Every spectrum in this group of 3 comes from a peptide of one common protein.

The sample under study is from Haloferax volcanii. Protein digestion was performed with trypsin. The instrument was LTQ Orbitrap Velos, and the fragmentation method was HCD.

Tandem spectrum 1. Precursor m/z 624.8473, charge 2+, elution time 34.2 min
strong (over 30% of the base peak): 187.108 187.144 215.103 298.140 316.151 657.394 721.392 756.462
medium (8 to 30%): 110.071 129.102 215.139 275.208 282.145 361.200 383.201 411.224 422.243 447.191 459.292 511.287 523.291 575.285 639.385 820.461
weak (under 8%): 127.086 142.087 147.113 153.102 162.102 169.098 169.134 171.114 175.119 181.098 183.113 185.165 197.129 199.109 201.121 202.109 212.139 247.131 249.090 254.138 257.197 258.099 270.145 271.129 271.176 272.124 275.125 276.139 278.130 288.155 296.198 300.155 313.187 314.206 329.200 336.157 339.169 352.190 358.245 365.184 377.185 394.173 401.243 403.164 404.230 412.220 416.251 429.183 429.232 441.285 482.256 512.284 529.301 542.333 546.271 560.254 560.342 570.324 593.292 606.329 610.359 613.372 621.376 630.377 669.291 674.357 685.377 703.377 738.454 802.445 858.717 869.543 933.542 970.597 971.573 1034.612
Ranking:
1. DVTIVPTTM(ox)KK, probability 99%
Assignments: 129.102 is y1-H2O, 147.113 is y1, 169.134 is internal VP-CO, 171.114 is internal PT-CO, 181.098 is internal PT-H2O, 183.113 is internal VT-H2O, 187.108 is a2, 187.144 is internal TI-CO, 197.129 is internal VP, 199.109 is internal PT, 201.121 is internal VT, 215.103 is b2, 215.139 is internal TI, 249.090 is internal TM(ox), 257.197 is y2-H2O, 275.208 is y2, 276.139 is internal M(ox)K, 282.145 is internal PTT-H2O, 288.155 is a3, 296.198 is internal VTI-H2O, 298.140 is b3-H2O, 300.155 is internal PTT, 314.206 is internal VTI, 316.151 is b3, 329.200 is y6-CH4SO 2+, 358.245 is y3-CH4SO, 361.200 is y6 2+, 377.185 is internal TM(ox)K, 401.243 is a4, 404.230 is y3-H2O, 411.224 is b4-H2O, 422.243 is y3, 429.232 is b4, 447.191 is internal PTTM(ox), 459.292 is y4-CH4SO, 523.291 is y4, 560.342 is y5-CH4SO, 575.285 is internal PTTM(ox)K, 606.329 is y5-H2O, 657.394 is y6-CH4SO, 703.377 is y6-H2O, 721.392 is y6, 756.462 is y7-CH4SO, 802.445 is y7-H2O, 820.461 is y7, 869.543 is y8-CH4SO, 933.542 is y8, 970.597 is y9-CH4SO

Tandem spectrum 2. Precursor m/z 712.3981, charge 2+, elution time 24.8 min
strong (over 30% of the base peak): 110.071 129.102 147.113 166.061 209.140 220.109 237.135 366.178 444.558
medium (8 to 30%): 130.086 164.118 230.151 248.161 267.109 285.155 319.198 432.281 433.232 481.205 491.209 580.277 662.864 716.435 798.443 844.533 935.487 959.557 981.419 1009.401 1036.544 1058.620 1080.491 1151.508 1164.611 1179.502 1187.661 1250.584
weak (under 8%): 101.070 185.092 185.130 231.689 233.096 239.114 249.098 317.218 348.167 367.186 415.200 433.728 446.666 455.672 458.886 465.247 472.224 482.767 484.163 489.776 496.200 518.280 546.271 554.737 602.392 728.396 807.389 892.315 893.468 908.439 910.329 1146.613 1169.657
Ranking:
1. VHEVDKNGILATK, probability 99%
Assignments: 110.071 is imm. H, 129.102 is y1-H2O, 130.086 is y1-NH3, 147.113 is y1, 185.130 is internal LA, 209.140 is a2, 230.151 is y2-H2O, 237.135 is b2, 239.114 is internal HE-CO, 248.161 is y2, 249.098 is internal HE-H2O, 267.109 is internal HE, 285.155 is internal NGI, 319.198 is y3, 348.167 is b3-H2O, 366.178 is b3, 432.281 is y4, 465.247 is b4, 481.205 is internal HEVD, 580.277 is b5, 602.392 is y6, 662.864 is y12 2+, 716.435 is y7, 844.533 is y8, 959.557 is y9, 1058.620 is y10, 1169.657 is y11-H2O, 1187.661 is y11

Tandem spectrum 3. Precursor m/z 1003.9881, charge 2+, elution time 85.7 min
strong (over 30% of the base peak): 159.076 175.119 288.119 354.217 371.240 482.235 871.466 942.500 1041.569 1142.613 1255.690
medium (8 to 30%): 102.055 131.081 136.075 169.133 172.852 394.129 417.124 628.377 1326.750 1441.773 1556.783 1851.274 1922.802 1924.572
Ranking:
1. SAEYDDALTVANETGVPVR, probability 99%
Assignments: 102.055 is imm. E, 131.081 is a2, 136.075 is imm. Y, 159.076 is b2, 175.119 is y1, 288.119 is b3, 354.217 is y3-NH3, 371.240 is y3, 628.377 is y6, 871.466 is y8, 942.500 is y9, 1041.569 is y10, 1142.613 is y11, 1255.690 is y12, 1326.750 is y13, 1441.773 is y14, 1556.783 is y15

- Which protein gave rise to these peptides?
  Putative nickel insertion protein (larC, A0A8T5C467).

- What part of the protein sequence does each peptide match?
  VHEVDKNGILATK (44-56), DVTIVPTTMKK (371-381), SAEYDDALTVANETGVPVR (458-476).

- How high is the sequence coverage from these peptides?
  The covered part amounts to 43 of 493 residues (9%).